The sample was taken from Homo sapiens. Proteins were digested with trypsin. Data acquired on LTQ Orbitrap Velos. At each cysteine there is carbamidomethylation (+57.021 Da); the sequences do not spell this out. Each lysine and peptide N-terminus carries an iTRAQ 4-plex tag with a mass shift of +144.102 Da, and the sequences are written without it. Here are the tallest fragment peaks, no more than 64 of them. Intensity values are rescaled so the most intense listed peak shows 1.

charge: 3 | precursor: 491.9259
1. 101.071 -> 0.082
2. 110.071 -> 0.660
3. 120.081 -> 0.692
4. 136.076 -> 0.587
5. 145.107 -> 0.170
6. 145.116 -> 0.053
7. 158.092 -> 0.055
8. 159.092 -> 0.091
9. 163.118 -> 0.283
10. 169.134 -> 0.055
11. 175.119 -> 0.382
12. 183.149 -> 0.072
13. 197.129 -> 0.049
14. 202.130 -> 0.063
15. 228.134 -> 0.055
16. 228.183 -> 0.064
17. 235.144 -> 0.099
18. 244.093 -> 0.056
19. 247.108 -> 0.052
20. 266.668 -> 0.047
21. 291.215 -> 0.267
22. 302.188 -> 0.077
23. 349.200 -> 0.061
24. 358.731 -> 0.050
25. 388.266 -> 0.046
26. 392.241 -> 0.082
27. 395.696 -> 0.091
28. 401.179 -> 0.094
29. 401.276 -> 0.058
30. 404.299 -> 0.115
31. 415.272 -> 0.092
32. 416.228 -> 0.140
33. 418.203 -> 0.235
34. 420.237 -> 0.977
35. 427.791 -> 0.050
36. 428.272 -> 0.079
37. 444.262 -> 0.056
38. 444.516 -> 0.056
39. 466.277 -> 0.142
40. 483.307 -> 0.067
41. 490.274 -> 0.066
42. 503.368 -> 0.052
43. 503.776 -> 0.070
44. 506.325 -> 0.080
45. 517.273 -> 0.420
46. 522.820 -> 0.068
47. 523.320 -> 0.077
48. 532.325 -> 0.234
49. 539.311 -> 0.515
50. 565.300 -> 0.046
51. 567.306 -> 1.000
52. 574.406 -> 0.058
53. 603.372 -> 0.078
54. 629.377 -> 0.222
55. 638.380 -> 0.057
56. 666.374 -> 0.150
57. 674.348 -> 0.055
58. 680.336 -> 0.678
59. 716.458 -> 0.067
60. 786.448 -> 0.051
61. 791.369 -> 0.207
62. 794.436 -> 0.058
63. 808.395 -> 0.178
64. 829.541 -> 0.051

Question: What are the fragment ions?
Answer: 101.07 immonium Q | 120.08 immonium F | 136.08 immonium Y | 158.09 y1-NH3 | 175.12 y1 | 202.13 b1 | 228.13 int. VQ | 244.09 int. NE | 349.20 b2 | 392.24 a3 | 395.70 y6-H2O(2+) | 401.18 y3-NH3 | 418.20 y3 | 420.24 b3 | 517.27 y4 | 539.31 a4 | 567.31 b4 | 638.38 a5 | 666.37 b5 | 680.34 y5 | 791.37 y6-NH3 | 794.44 b6 | 808.40 y6

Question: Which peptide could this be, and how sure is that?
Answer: GFAFVQYVNER - near certain, 99%

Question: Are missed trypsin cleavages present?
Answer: None were missed.